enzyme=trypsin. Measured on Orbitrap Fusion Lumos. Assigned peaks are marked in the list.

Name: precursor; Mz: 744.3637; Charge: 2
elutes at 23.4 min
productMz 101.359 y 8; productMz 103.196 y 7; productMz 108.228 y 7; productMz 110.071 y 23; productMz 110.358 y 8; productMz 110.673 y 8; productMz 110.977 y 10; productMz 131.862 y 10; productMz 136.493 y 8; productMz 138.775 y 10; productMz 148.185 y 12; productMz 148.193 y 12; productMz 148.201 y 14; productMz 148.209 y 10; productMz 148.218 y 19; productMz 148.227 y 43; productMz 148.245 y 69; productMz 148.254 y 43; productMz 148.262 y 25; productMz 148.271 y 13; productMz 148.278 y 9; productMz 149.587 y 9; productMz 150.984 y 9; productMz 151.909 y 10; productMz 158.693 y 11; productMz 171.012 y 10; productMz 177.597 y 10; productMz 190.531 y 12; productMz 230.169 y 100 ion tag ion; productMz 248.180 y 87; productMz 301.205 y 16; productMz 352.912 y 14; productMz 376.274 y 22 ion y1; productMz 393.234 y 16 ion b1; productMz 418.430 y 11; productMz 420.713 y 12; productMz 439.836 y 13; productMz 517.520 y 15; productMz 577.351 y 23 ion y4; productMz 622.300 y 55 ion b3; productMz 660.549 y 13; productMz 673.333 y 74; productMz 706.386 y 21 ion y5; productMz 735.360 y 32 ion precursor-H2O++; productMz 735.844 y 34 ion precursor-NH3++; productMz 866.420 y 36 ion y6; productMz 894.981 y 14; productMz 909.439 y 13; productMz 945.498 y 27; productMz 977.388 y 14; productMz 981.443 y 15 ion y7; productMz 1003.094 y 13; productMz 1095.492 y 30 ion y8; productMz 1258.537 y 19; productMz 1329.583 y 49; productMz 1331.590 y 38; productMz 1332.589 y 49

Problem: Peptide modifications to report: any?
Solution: Yes (a TMT 6/10/11-plex tag on the N-terminus, carbamidomethylation on C4 and a TMT 6/10/11-plex tag on K9).

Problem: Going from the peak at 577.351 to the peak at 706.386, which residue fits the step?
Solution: The gap amounts to 129.035; the matching residue is glutamate (E) at residue mass 129.043.

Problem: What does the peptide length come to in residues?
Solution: Length: 9 residues.

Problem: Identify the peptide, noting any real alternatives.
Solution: {"(tmt)-YNDC(cam)EGGSK(tmt)": "99%"}

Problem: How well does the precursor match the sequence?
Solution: Error in ppm: 0.0 (calculated m/z 744.3637).

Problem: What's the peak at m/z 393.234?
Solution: The ion at m/z 393.234 is b1, corresponding to the first residue (Y), charge 1+.